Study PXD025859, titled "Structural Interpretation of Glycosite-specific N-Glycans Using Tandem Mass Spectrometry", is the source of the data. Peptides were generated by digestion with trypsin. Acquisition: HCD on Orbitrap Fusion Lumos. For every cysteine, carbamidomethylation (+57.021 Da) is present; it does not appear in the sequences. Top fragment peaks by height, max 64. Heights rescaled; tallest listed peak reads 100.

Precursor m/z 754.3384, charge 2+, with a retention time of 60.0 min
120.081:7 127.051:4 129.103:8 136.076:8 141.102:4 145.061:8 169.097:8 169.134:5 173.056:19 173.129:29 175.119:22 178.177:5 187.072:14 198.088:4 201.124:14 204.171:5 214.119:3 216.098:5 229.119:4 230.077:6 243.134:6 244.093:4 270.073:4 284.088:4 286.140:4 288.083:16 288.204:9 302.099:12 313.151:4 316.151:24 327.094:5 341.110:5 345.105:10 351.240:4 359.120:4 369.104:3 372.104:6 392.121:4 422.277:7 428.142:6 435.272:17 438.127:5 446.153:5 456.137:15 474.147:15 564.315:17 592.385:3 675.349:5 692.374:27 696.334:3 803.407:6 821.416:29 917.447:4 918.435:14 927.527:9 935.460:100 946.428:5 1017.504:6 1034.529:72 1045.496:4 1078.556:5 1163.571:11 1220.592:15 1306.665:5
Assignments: 175.119 y1, 288.204 y2, 435.272 y3, 564.315 y4, 692.374 y5, 821.416 y6, 935.460 y7, 1034.529 y8, 1163.571 y9, 1220.592 y10, 173.056 b2, 288.083 b3, 345.105 b4, 474.147 b5, 675.349 y5-NH3, 803.407 y6-H2O, 917.447 y7-H2O, 918.435 y7-NH3, 1017.504 y8-NH3, 270.073 b3-H2O, 327.094 b4-H2O, 456.137 b5-H2O, 145.061 a2, 446.153 a5, 187.072 GE internal, 201.124 EV-CO internal, 214.119 VN internal, 216.098 NE-CO internal, 229.119 EV internal, 230.077 GDG internal, 244.093 NE internal, 284.088 DGE-H2O internal, 286.140 GEV internal, 302.099 DGE internal, 359.120 GDGE internal, 120.081 F immonium
Candidate: DGDGEVNEQEFLR [99%]
Calculated monoisotopic mass: 1506.6587 Da
Error: +2.4 ppm
Bonds covered: 11 of 12